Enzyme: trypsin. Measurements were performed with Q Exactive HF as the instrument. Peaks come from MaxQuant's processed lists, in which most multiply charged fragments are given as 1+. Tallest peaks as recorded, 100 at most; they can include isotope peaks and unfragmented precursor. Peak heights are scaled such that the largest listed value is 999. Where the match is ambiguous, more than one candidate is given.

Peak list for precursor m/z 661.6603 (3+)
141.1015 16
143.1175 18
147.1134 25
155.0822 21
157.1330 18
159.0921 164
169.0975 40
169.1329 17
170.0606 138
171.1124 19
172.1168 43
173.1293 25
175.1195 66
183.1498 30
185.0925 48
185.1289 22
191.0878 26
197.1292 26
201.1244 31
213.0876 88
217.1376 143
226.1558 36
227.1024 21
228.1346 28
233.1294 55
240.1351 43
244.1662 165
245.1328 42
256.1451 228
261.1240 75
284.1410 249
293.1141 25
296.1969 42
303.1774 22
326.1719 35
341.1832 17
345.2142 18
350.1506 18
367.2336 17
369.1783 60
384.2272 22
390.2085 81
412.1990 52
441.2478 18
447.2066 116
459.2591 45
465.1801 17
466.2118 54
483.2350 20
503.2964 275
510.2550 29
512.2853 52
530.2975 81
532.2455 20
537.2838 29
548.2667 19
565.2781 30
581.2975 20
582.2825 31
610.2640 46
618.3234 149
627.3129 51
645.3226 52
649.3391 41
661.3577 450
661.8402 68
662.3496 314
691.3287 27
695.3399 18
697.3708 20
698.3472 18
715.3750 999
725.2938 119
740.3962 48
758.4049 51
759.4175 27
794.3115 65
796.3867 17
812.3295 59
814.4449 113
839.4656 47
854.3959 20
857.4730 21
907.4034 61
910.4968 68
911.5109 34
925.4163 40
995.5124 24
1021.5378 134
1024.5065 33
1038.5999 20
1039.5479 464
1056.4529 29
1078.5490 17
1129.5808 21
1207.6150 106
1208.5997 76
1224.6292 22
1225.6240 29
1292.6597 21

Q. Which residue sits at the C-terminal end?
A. The residue is arginine (R).

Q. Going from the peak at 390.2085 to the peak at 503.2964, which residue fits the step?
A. The gap equals 113.0879 and corresponds to leucine or isoleucine (L/I), which has a residue mass of 113.0841.

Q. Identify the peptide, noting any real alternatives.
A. MLPYWYDSIVPDLSAGR
Match confidence: 0.99
Other contenders: nothing close

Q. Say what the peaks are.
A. 159.0921 = immonium W, 175.1195 = y1, 217.1376 = a2, 245.1328 = b2, 303.1774 = y3, 326.1719 = int(PDL), 390.2085 = y4, 447.2066 = int(PYW), 465.1801 = int(WYD), 503.2964 = y5, 610.2640 = int(PYWY), 618.3234 = y6, 691.3287 = b5, 697.3708 = y7-H2O, 698.3472 = y7-NH3, 715.3750 = y7, 725.2938 = int(PYWYD), 812.3295 = int(PYWYDS), 814.4449 = y8, 854.3959 = b6, 910.4968 = y9-NH3, 1056.4529 = b8, 1129.5808 = y11, 1292.6597 = y12

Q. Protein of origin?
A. 2,3-bisphosphoglycerate-dependent phosphoglycerate mutase (gpmA2, A0ABY3Z5M1), residues 163 to 179.

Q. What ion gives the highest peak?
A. m/z 715.3750 is identified as y7, representing the last 7 residues (PDLSAGR), charge 1+.

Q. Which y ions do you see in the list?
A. y1, y3, y4, y5, y6, y7, y8, y11 and y12.